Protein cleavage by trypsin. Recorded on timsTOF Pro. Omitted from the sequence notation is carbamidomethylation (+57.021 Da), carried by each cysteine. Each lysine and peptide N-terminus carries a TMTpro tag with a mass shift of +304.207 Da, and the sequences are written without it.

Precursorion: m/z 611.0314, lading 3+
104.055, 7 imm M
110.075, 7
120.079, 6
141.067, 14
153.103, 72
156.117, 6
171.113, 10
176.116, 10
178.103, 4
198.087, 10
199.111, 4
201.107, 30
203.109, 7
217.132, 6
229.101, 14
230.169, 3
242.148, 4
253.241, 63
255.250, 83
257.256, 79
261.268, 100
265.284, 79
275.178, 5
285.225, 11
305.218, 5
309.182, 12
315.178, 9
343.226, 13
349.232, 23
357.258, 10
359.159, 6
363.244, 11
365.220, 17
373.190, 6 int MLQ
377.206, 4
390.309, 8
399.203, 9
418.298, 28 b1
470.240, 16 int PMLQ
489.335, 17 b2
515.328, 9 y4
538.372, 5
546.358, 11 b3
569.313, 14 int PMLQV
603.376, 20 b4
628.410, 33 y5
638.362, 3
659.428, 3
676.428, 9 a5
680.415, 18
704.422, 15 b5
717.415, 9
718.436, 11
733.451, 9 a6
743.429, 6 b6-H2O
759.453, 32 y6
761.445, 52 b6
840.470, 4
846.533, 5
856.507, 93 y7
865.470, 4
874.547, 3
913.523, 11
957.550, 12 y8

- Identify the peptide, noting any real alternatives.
  IAGGTGITPMLQVIR, probability 99%

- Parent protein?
  NADH-cytochrome b5 reductase (H671_2g7251, A0A061IGK9), residues 212 to 226 (shared; other genes: 1).

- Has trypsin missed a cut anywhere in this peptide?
  No site was missed.

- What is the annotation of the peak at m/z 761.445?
  You are looking at b6 at m/z 761.445, which corresponds to the first 6 residues (IAGGTG), charge 1+.